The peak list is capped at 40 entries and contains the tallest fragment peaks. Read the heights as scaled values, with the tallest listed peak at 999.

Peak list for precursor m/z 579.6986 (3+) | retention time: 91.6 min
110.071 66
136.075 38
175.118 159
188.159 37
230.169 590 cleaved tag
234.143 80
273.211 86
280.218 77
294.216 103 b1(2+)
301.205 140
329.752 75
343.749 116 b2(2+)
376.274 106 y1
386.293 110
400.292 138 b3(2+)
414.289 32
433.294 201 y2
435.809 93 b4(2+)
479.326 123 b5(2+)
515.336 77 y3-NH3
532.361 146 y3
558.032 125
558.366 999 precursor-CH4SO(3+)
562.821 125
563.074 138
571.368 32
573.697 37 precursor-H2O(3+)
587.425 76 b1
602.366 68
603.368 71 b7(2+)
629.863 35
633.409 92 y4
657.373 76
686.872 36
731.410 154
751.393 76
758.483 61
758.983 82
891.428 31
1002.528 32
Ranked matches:
- (tmt)-K(tmt)VIASM(ox)TVGK(tmt) [99%]
PTMs: a TMT 6/10/11-plex tag on the N-terminus, a TMT 6/10/11-plex tag on K1, oxidation on M6 and a TMT 6/10/11-plex tag on K10
Error: -5.7 ppm
Intensity explained: 60%
Bonds covered: 9 of 9
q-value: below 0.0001
Measured neutral mass: 1736.074 Da
Order not fixed by the main ion series: none

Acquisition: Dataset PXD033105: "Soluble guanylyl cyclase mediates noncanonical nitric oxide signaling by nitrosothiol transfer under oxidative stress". The study covers Mus musculus and Rattus norvegicus. Proteins were proteolysed with trypsin. Instrument for these spectra: Q Exactive HF.